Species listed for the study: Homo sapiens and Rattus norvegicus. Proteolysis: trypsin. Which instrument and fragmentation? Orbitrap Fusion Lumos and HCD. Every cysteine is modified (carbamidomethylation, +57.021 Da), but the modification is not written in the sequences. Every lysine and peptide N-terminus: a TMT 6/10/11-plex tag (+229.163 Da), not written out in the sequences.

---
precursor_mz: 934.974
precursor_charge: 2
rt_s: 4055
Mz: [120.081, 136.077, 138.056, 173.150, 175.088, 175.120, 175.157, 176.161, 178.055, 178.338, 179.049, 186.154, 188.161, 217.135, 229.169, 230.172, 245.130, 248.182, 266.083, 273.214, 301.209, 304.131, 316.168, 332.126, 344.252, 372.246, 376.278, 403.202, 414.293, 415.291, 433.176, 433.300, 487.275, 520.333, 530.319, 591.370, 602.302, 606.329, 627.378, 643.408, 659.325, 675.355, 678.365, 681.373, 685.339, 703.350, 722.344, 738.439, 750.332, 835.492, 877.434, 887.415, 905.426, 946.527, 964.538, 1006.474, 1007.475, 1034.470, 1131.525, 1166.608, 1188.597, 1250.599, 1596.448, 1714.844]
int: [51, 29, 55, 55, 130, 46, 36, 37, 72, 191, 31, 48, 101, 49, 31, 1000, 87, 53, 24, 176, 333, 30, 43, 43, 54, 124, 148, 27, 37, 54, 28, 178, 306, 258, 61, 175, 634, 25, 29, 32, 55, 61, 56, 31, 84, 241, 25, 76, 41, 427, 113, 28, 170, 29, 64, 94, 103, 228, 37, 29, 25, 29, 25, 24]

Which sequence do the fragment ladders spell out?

The 2+ precursor ion, m/z 934.974, has neutral mass 1867.933 Da.

y ions read from the C-terminal end; the starting point is water plus a proton (19.018):
y1 376.278: +357.260 = K(+229.16)
y2 433.300: +57.022 = G
y3 520.333: +87.033 = S
y4 591.370: +71.037 = A
y5 738.439: +147.069 = F
y6 835.492: +97.053 = P
y7 964.538: +129.046 = E
y 1166.608: +202.070 = a gap that could be A + M, or D + S
Final y -> MH+: 702.33 = a stretch of undetermined residues

From the N-terminus, the b series, with one proton (1.007) as its origin:
b1 301.209: +300.202 = A with the terminal +229.16
b2 372.246: +71.037 = A
b3 487.275: +115.029 = D
b4 602.302: +115.027 = D
b5 703.350: +101.048 = T
b 905.426: +202.076 = a gap that could be A + M, or D + S, or T + T
b 1034.470: +129.044 = E
b 1131.525: +97.055 = P

Together the steps give AADDT(202.076 Da)EPFASGK, with each open stretch written as its mass.

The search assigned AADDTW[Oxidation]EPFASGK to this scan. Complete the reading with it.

W[Oxidation] accounts for the 202.076 gap (calc. 202.074).
Peptide mass: 1867.936 Da (calculated).

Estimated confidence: high
Peak identities:
230.172,tag ion
602.302,b4
835.492,y6
301.209,b1
487.275,b3
520.333,y3
703.350,b5
1034.470,b7
433.300,y2
273.214,a1
591.370,y4
905.426,b6
376.278,y1
372.246,b2
877.434,a6
1007.475,a7 isotope
1006.474,a7
245.130,internal PF
685.339,b5-H2O
738.439,y5
964.538,y7
675.355,a5
344.252,a2
415.291,y2-H2O
120.081,imm(F)
217.135,internal PF-CO
332.126,internal W[Oxidation]E
316.168,internal PFA
1131.525,b8
304.131,internal TW[Oxidation]
946.527,y7-H2O
1166.608,y8
887.415,b6-H2O
433.176,internal TW[Oxidation]E
403.202,internal PFAS